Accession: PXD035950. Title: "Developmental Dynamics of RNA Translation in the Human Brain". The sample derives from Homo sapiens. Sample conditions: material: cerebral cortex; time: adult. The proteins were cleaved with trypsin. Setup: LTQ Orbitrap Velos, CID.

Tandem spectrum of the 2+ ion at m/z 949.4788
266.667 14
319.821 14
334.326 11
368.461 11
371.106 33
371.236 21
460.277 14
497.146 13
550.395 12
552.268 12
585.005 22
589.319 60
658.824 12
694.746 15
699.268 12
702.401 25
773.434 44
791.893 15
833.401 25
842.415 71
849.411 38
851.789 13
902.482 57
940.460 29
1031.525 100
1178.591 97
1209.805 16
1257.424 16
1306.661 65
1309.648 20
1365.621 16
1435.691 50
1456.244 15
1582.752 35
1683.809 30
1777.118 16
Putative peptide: TITFEQFQ[+0.9840]EALEELAK, probability 99%
Formula: C86H132N18O30
Monoisotopic mass: 1896.9357 Da
Intensity explained: 72%
Backbone bonds with an ion: 11 of 15
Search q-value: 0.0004
Species: Homo sapiens
Neutral mass: 1896.943 Da
Residues whose order the peaks leave open: T1-I2, E13-K16
Fragment matches: 460.277: y4, 589.319: y5, 702.401: y6, 773.434: y7, 791.893: y13(2+), 833.401: y14-H2O(2+), 842.415: y14(2+), 849.411: b7-H2O, 902.482: y8, 940.460: parent-H2O(2+), 1031.525: y9, 1178.591: y10, 1306.661: y11, 1309.648: b11, 1435.691: y12, 1582.752: y13, 1683.809: y14